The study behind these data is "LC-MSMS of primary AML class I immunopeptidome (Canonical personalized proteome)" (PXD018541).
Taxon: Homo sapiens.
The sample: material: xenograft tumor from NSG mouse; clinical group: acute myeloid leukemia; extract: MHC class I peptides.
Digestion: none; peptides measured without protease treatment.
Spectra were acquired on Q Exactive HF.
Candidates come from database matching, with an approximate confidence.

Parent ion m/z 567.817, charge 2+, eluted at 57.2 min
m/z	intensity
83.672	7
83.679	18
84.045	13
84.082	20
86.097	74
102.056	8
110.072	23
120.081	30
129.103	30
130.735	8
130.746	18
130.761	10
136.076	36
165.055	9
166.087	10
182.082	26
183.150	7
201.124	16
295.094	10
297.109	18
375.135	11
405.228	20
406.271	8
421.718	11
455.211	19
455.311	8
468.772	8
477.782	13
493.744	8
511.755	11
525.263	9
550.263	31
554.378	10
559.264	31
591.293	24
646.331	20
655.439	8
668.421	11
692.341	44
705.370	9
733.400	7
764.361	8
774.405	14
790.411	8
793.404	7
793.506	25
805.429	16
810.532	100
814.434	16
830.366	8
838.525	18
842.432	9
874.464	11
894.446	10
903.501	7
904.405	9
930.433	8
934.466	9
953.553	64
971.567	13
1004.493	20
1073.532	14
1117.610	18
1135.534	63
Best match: GRIKVNGIDY
Confidence: very strong, 99%
Formula: C50H83N15O15 | Share of listed intensity explained: 34% | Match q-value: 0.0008 | Source protein: Small ribosomal subunit protein uS9m (MRPS9, P82933) | Residues: 291-300 | Protein's organism: Homo sapiens | Neutral mass: 1133.619 Da | Order not fixed by the main ion series: G1-K4, G7-I8
Annotated peaks:
84.082: immonium K-NH3
86.097: immonium L/I
136.076: immonium Y
182.082: y1
297.109: y2
455.311: b4
468.772: b9-NH3²⁺
554.378: b5
668.421: b6
790.411: y7-H2O
810.532: a8
838.525: b8
903.501: y8-H2O
953.553: b9